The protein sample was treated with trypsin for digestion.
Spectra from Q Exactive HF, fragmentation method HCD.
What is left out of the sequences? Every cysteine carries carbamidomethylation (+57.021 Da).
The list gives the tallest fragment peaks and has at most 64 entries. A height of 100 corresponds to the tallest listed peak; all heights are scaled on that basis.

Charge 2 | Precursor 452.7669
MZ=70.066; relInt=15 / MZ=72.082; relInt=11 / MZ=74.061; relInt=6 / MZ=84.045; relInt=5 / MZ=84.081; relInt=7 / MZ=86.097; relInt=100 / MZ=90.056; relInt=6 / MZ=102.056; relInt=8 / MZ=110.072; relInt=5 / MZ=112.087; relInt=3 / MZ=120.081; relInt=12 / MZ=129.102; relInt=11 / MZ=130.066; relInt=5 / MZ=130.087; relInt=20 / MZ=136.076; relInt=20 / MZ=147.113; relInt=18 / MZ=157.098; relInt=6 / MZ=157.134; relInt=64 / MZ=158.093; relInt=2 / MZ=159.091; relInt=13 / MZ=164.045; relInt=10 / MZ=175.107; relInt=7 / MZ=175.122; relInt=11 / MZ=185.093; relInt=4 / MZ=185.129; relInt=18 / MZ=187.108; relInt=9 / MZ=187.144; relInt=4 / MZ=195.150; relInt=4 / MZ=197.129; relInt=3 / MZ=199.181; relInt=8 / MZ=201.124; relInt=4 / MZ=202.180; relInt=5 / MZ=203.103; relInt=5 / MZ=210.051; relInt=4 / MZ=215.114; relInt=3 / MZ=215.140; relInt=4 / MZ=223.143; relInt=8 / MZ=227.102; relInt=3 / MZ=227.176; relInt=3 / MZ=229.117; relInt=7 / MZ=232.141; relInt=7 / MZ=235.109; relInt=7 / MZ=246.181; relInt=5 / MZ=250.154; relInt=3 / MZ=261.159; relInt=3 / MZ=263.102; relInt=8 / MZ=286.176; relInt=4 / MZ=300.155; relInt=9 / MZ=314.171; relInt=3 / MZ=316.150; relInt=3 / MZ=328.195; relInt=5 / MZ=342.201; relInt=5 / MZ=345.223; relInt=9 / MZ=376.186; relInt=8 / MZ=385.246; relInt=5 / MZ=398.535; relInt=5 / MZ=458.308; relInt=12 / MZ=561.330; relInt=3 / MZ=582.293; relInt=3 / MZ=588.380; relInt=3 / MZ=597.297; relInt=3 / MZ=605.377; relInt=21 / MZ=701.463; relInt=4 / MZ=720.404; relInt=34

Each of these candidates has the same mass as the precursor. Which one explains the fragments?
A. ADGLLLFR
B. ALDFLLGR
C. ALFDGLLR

B. Matches (b and y ions) = 1 for A, 7 for B and 4 for C.

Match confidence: 99%
Assignments: imm. L/I at 86.10; imm. R-NH3 at 112.09; imm. F at 120.08; a2 at 157.13; y1-NH3 at 158.09; b2 at 185.13; internal LL-CO at 199.18; internal LD-CO at 201.12; y2-NH3 at 215.11; internal LL at 227.18; internal LD at 229.12; y2 at 232.14; internal DF-CO at 235.11; internal FL at 261.16; internal DF at 263.10; b3 at 300.16; y3-NH3 at 328.20; y3 at 345.22; internal LDF at 376.19; y4 at 458.31; y5 at 605.38; y6 at 720.40